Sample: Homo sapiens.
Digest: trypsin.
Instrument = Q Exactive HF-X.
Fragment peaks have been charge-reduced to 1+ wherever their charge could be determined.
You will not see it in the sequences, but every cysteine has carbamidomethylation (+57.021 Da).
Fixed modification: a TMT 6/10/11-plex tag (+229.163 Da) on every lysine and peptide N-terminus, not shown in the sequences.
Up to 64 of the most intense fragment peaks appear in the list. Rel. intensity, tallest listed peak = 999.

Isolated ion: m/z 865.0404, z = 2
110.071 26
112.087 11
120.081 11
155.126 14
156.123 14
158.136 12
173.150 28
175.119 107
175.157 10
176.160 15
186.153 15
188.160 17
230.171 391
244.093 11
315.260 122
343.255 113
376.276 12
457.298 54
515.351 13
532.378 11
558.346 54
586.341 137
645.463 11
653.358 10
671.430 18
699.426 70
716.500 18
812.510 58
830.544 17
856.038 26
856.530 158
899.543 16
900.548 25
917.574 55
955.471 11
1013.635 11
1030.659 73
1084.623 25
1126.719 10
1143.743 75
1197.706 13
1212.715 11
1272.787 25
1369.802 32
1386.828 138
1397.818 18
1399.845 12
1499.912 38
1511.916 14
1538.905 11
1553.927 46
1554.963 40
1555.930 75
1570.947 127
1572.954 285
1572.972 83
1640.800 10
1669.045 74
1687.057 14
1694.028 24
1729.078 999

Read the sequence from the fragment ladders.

Precursor at m/z 865.0404 and 2+, hence neutral mass 1728.066 Da.

y ladder from the C-terminus, baseline water + proton = 19.018:
y1 175.119: +156.101 = R
y2 532.378: +357.259 = K(+229.16)
y3 645.463: +113.085 = L/I
y4 716.500: +71.037 = A
y5 830.544: +114.044 = N
y6 917.574: +87.030 = S
y7 1030.659: +113.085 = L/I
y8 1143.743: +113.084 = L/I
y9 1272.787: +129.044 = E
y10 1386.828: +114.041 = N
Taking the last y ion from MH+ leaves 342.25 = L/I with the terminal +229.16

The b series is read from the N-terminus and starts from a proton (1.007):
b1 343.255: +342.248 = L/I with the terminal +229.16
b2 457.298: +114.043 = N
b3 586.341: +129.043 = E
b4 699.426: +113.085 = L/I
b5 812.510: +113.084 = L/I
b6 899.543: +87.033 = S
b8 1084.623: +185.080 = a mass that would fit A + N, or G + Q
b9 1197.706: +113.083 = L/I
b10 1554.963: +357.257 = K(+229.16)
From the final b ion to the whole peptide (MH+ minus water): 156.10 = R

The peptide in the match is INEILSNALKR, at 1728.066 Da by calculation. The masses do not tell L from I, so that choice is not read from the ladders.

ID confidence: 99%
Interpreted peaks:
immonium R-NH3: 112.087
y1: 175.119
cleaved tag: 230.171
a1: 315.260
b1: 343.255
b2: 457.298
y2-NH3: 515.351
y2: 532.378
a3: 558.346
b3: 586.341
y3: 645.463
a4: 671.430
b4: 699.426
y4: 716.500
b5: 812.510
y5: 830.544
precursor-H2O++: 856.038
precursor-NH3++: 856.530
b6: 899.543
y6-NH3: 900.548
y6: 917.574
y7-NH3: 1013.635
y7: 1030.659
b8: 1084.623
y8-NH3: 1126.719
y8: 1143.743
b9: 1197.706
y9: 1272.787
y10-NH3: 1369.802
y10: 1386.828
b10: 1554.963
precursor: 1729.078